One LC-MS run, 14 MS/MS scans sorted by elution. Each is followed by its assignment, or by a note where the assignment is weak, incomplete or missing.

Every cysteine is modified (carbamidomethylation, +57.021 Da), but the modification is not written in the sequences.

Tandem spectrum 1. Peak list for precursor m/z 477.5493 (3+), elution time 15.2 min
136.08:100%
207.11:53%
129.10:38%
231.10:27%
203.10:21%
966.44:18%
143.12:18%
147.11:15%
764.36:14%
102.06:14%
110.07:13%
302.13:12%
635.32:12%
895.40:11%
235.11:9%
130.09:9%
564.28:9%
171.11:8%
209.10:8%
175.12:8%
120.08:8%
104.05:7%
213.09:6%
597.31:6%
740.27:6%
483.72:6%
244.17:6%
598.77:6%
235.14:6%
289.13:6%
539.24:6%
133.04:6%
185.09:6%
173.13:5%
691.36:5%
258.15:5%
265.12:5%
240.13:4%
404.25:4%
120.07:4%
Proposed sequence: unknown

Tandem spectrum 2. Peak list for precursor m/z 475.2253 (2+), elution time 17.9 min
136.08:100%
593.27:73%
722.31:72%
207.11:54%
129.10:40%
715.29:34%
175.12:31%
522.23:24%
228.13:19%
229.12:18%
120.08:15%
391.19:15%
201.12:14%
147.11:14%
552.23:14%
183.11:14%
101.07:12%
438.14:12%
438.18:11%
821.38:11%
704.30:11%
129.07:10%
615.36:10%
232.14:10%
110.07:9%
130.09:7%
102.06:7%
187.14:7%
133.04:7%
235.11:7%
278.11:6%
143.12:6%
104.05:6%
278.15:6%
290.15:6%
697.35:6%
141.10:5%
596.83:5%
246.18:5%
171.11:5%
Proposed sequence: GAVEAMTDR
Chance of being right: 99%
Modifications: none
Calculated mass: 948.4335 Da
Error: +2.7 ppm
Labelled peaks: {"a2": 101.07, "imm. E": 102.06, "imm. M": 104.05, "b2": 129.07, "y1": 175.12, "b3": 228.13, "y2": 290.15, "y3": 391.19, "y4": 522.23, "y5": 593.27, "y6-18": 704.30, "y6": 722.31, "y7": 821.38}

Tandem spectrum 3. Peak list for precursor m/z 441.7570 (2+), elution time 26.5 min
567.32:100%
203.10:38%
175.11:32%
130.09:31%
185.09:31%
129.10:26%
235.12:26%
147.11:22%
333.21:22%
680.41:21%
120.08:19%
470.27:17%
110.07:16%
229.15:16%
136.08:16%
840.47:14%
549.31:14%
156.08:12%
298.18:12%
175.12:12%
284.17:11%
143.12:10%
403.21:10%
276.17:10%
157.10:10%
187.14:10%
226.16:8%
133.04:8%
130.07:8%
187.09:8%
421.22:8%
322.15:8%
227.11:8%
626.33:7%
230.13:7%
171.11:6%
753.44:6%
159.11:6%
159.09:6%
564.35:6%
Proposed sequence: TTIPHSVK
Chance of being right: 99%
Modifications: none
Calculated mass: 881.4971 Da
Error: +2.7 ppm
Labelled peaks: {"imm. H": 110.07, "y1-18": 129.10, "y1-17": 130.09, "y1": 147.11, "a2": 175.11, "b2-18": 185.09, "b2": 203.10, "y2-17": 229.15, "internal PH": 235.12, "y5^2": 284.17, "b3-18": 298.18, "internal PHS": 322.15, "y3": 333.21, "internal PHSV": 421.22, "y4": 470.27, "y5-18": 549.31, "y5": 567.32, "y6": 680.41}

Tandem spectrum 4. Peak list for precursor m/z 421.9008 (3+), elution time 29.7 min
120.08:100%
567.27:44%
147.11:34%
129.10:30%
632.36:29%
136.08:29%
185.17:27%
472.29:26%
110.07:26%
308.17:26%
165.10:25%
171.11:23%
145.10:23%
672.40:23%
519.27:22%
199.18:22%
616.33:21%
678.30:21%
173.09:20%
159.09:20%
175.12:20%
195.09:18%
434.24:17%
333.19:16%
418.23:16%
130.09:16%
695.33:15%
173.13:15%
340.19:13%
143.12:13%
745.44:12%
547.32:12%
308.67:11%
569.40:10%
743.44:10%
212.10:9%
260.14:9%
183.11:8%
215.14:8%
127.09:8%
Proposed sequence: LGHPNPTITWK
Chance of being right: 99%
Modifications: none
Calculated mass: 1262.6772 Da
Error: +2.7 ppm
Labelled peaks: {"imm. H": 110.07, "y1-18": 129.10, "y1-17": 130.09, "a2": 143.12, "y1": 147.11, "imm. W": 159.09, "b2": 171.11, "b5^2": 260.14, "b3": 308.17, "y2": 333.19, "y3": 434.24, "b5": 519.27, "y4": 547.32}

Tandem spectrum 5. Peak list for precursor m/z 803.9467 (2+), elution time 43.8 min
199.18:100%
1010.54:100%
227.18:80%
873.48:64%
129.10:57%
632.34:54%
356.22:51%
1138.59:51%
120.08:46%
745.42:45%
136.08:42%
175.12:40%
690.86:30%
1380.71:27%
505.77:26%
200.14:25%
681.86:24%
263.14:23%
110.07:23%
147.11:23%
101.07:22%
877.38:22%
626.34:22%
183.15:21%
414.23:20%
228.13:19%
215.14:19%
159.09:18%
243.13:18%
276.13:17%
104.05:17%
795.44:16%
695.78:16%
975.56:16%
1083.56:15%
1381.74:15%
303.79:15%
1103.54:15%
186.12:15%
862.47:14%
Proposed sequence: unassigned

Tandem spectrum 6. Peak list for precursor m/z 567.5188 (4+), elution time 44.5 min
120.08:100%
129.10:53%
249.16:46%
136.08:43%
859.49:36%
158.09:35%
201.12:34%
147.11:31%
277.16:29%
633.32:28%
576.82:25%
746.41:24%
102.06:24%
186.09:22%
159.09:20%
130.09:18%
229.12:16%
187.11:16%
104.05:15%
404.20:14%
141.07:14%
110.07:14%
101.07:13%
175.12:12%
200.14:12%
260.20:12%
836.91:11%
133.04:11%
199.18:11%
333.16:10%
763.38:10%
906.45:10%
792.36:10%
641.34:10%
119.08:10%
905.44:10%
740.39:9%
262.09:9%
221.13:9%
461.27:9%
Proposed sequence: NAFTCFDEEGGGKIHEDVLK at M+1
Chance of being right: 90%
Modifications: only the fixed ones
Calculated mass: 2265.0372 Da
Labelled peaks: {"imm. E": 102.06, "imm. H": 110.07, "imm. F": 120.08, "y1-18": 129.10, "y1-17": 130.09, "imm. C(cam)": 133.04, "y1": 147.11, "a2": 158.09, "b2": 186.09, "y2": 260.20, "b3": 333.16, "y11^2": 576.82, "y12^2": 641.34, "y6": 740.39, "y14^2": 763.38, "y15^2": 836.91}

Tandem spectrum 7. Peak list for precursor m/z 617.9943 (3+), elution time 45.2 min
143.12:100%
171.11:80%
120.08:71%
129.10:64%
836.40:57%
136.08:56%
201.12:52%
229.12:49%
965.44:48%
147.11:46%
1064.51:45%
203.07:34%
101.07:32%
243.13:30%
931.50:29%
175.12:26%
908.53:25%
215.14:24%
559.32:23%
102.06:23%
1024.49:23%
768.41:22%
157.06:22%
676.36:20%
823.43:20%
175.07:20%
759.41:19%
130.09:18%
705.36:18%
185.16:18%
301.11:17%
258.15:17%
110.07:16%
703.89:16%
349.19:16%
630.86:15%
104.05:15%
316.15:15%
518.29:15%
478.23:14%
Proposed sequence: SDLEEQQLHLNVGLQK at M+1
Chance of being right: 90%
Modifications: none
Calculated mass: 1849.9534 Da
Labelled peaks: {"imm. Q": 101.07, "imm. E": 102.06, "imm. H": 110.07, "y1-18": 129.10, "y1-17": 130.09, "y1": 147.11, "a2": 175.07, "b2": 203.07, "y2-17": 258.15, "b3": 316.15, "y11-17^2": 630.86, "y12^2": 703.89, "y13-18^2": 759.41, "y13^2": 768.41, "y8": 908.53}

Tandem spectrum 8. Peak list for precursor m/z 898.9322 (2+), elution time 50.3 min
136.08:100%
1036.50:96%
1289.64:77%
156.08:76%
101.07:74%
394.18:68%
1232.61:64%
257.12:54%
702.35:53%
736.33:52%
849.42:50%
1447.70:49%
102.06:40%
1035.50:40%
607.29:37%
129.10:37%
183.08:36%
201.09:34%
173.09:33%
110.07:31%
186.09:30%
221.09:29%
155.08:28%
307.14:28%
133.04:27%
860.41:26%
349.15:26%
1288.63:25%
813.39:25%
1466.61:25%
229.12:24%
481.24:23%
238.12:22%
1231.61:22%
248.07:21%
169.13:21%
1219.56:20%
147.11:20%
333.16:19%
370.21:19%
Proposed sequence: YGQGTGPVWIENVSCK at M+2
Chance of being right: 99%
Modifications: only the fixed ones
Calculated mass: 1793.8407 Da
Labelled peaks: {"imm. Q": 101.07, "imm. E": 102.06, "y1-18": 129.10, "imm. C(cam)": 133.04, "imm. Y": 136.08, "y1": 147.11, "b2": 221.09, "y2": 307.14, "b3": 349.15, "y3": 394.18, "y5": 607.29, "y6": 736.33, "y7": 849.42, "y8": 1035.50, "y8 M+1": 1036.50, "y10": 1231.61, "y10 M+1": 1232.61, "y11": 1288.63, "y11 M+1": 1289.64}

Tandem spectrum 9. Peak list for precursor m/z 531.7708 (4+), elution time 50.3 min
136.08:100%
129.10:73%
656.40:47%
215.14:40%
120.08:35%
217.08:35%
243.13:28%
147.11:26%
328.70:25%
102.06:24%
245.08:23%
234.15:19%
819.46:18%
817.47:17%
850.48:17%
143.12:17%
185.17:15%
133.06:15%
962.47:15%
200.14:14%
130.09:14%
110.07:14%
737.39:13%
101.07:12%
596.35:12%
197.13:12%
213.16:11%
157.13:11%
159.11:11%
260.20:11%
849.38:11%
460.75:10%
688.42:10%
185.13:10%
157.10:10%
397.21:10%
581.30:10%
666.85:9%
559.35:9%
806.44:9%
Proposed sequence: NKYEQEGIAKLEELEDSK at M+1
Chance of being right: 90%
Modifications: none
Calculated mass: 2122.0430 Da
Labelled peaks: {"imm. Q": 101.07, "imm. E": 102.06, "y1-18": 129.10, "y1-17": 130.09, "imm. Y": 136.08, "y1": 147.11, "y2": 234.15, "b10^2": 581.30, "b7": 849.38, "b8": 962.47}

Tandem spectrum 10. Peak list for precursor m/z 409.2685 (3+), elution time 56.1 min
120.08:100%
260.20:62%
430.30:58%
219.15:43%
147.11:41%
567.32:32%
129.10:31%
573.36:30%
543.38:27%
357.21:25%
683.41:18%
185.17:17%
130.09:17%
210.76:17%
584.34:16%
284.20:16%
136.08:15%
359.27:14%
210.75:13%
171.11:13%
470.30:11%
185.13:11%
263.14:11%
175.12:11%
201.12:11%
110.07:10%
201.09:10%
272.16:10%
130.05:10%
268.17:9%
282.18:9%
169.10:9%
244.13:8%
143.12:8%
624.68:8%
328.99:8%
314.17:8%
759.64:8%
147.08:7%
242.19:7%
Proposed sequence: no peptide assigned

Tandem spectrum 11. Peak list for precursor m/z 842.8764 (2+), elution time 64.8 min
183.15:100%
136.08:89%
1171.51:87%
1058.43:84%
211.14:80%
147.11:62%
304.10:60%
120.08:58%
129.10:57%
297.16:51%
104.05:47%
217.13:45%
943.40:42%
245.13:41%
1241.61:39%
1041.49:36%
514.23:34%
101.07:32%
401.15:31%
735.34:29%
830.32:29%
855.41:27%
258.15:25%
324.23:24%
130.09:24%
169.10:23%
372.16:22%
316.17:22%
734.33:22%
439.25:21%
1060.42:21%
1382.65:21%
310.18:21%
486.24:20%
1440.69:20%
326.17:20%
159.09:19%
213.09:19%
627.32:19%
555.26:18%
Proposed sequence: MGDPIIDLCN[+0.9840]NMYK
Chance of being right: 95%
Modifications: deamidation on N10
Calculated mass: 1683.7307 Da
Error: +4.5 ppm
Labelled peaks: {"imm. M": 104.05, "y1-18": 129.10, "y1-17": 130.09, "imm. Y": 136.08, "y1": 147.11, "internal PI-28": 183.15, "internal PI": 211.14, "internal DP": 213.09, "b3": 304.10, "y2": 310.18, "internal PII": 324.23, "internal DPI": 326.17, "b4": 401.15, "internal DPII": 439.25, "a5": 486.24, "b5": 514.23, "y4": 555.26, "b6": 627.32, "y6": 830.32, "y7": 943.40, "y8": 1058.43, "y9": 1171.51}

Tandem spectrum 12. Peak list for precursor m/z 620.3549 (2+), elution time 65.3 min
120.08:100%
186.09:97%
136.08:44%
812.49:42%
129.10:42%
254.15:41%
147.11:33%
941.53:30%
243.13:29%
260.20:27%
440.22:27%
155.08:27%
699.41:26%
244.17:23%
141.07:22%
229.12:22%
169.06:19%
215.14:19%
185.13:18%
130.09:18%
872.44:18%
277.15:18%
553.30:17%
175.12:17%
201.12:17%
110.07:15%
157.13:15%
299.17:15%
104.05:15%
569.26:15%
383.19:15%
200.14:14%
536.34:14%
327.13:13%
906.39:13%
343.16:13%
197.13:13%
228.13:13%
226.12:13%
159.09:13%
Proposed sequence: ANLELYYILK
Chance of being right: 99%
Modifications: none
Calculated mass: 1238.6911 Da
Error: +3.4 ppm
Labelled peaks: {"y1-18": 129.10, "y1-17": 130.09, "imm. Y": 136.08, "y1": 147.11, "b2-17": 169.06, "b2": 186.09, "y2": 260.20, "b3": 299.17, "internal LYY": 440.22, "y4": 536.34, "internal LYYI": 553.30, "internal ELYY": 569.26, "y5": 699.41, "y6": 812.49, "y7": 941.53}

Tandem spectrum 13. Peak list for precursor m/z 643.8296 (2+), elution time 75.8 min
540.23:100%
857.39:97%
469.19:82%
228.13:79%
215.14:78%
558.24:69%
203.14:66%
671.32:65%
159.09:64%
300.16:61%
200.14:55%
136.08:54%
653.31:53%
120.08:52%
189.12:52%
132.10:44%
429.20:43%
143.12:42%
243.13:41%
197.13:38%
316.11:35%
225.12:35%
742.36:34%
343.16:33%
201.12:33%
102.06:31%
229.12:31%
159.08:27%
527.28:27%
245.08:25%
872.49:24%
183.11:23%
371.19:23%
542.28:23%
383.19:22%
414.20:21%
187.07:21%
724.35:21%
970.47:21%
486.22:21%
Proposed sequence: ELEDALADLNIA
Chance of being right: 99%
Modifications: none
Calculated mass: 1285.6402 Da
Error: +3.5 ppm
Labelled peaks: {"a1": 102.06, "internal DA-28": 159.08, "internal DA": 187.07, "internal LN-28": 200.14, "internal DL-28": 201.12, "y2": 203.14, "a2": 215.14, "b2-18": 225.12, "internal LN": 228.13, "internal DL": 229.12, "b2": 243.13, "internal ED": 245.08, "y3-17": 300.16, "internal EDA": 316.11, "internal DLN": 343.16, "internal DALA": 371.19, "internal ADLN": 414.20, "internal LEDA": 429.20, "b4-18": 469.19, "y5-18": 527.28, "b5-18": 540.23, "b5": 558.24, "b6-18": 653.31, "b6": 671.32, "b7-18": 724.35, "b7": 742.36, "b8": 857.39, "b9": 970.47}

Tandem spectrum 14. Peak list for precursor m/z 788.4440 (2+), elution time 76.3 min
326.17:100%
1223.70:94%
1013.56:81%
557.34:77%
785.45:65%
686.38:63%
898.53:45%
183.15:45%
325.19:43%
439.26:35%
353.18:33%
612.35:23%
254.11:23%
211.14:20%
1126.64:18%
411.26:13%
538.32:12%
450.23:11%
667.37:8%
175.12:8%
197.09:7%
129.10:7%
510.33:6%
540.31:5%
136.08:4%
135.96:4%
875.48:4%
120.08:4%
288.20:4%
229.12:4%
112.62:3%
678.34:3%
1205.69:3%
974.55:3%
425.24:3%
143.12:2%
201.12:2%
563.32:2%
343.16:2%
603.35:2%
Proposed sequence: VN[-17.0265]GVPLDLVEPATLR
Chance of being right: 75%
Labelled peaks: {"y1": 175.12, "internal PL-28": 183.15, "b2": 197.09, "internal LD-28": 201.12, "internal PL": 211.14, "internal LD": 229.12, "b3": 254.11, "y2": 288.20, "a4": 325.19, "internal PLD": 326.17, "b4": 353.18, "internal VPLD": 425.24, "internal PLDL": 439.26, "b5": 450.23, "internal PLDLV": 538.32, "y5-17": 540.31, "y5": 557.34, "b6": 563.32, "y11-18^2": 603.35, "y11^2": 612.35, "internal PLDLVE": 667.37, "b7": 678.34, "y6": 686.38, "y7": 785.45, "y8": 898.53, "y9": 1013.56, "y10": 1126.64, "y11-18": 1205.69, "y11": 1223.70}

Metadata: Sample source (organism): Actinia fragacea. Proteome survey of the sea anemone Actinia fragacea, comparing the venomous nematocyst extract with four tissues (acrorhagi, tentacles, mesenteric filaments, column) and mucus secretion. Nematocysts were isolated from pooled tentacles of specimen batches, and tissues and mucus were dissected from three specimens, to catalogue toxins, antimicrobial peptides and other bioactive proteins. Sample conditions: extract: SDT buffer protein extract, trypsin digest. The peptides come from proteins digested with trypsin. How were the spectra acquired? On Q Exactive HF, using HCD.